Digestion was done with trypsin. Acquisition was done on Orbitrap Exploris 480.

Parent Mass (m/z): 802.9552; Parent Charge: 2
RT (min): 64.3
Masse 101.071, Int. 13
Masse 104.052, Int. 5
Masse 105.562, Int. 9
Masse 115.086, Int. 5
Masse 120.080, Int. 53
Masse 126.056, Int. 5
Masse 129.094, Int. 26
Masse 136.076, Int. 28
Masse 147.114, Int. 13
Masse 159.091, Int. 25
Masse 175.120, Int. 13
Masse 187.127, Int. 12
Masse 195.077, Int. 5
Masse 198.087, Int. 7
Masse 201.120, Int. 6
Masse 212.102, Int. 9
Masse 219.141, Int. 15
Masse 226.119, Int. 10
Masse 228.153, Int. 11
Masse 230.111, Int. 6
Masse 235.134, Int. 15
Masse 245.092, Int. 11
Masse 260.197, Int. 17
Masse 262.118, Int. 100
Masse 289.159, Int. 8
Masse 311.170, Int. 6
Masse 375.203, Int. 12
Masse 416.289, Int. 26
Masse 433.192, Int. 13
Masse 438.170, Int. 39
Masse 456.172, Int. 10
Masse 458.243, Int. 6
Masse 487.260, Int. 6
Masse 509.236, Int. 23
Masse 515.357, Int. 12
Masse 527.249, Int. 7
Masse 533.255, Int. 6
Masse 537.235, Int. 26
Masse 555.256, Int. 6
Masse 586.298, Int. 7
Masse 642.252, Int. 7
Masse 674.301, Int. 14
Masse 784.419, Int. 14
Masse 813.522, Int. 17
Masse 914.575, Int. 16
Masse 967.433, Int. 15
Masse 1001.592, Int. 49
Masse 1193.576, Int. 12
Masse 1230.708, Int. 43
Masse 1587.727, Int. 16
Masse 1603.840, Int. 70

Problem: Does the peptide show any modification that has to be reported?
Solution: No modifications to list.

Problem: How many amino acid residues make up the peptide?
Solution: 15 residues in total.

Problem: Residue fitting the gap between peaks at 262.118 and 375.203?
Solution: It works out to 113.085, which fits leucine or isoleucine (L/I) (residue mass 113.084).

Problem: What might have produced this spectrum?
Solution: FNITQSTAQVVGVLK
Confidence in the match: 99%

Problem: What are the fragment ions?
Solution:
262.118  b2+
120.080  imm. F
1001.592  y10+
1230.708  y12+
416.289  y4+
813.522  y8+
260.197  y2+
914.575  y9+
101.071  imm. Q
147.114  y1+
515.357  y5+
375.203  b3+
245.092  b2-NH3+
586.298  b5-H2O+
458.243  b4-H2O+

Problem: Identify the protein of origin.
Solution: F-actin-capping protein subunit alpha (EOD39_17661, A0A444V2V3, Acipenser ruthenus), residues 179 to 193; the same sequence is also encoded elsewhere (other genes: 1).

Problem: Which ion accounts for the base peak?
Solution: The identity of the m/z 262.118 peak is b2+: the first 2 residues (FN), charge 1+.

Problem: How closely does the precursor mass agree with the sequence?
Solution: Using the theoretical m/z of 802.9540, one obtains an error of +1.6 ppm.